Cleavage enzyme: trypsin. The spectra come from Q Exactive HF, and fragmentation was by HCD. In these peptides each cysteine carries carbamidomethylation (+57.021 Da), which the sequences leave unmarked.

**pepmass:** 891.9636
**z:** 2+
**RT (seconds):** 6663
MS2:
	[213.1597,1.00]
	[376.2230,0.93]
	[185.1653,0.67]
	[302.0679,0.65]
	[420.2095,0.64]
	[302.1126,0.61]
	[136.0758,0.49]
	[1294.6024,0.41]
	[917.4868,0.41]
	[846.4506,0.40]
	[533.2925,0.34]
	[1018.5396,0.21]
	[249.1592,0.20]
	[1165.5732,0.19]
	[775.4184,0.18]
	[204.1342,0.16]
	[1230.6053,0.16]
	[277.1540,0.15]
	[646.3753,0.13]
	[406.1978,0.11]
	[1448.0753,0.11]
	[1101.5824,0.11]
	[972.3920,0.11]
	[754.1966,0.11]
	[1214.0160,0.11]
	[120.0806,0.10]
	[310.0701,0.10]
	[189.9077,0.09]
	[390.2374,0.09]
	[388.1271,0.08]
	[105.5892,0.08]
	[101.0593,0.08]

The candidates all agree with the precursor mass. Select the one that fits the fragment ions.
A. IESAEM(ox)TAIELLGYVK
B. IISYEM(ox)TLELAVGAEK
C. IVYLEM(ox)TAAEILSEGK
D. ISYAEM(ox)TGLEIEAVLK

Answer: C

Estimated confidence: confident
Matched peaks:
- imm Y, 136.0758
- a2, 185.1653
- y2, 204.1342
- b2, 213.1597
- internal-YL-CO, 249.1592
- internal-YL, 277.1540
- b3, 376.2230
- internal-YLE, 406.1978
- y4, 420.2095
- y5, 533.2925
- y6, 646.3753
- y7, 775.4184
- y8, 846.4506
- y9, 917.4868
- y10, 1018.5396
- y11-CH4SO, 1101.5824
- y11, 1165.5732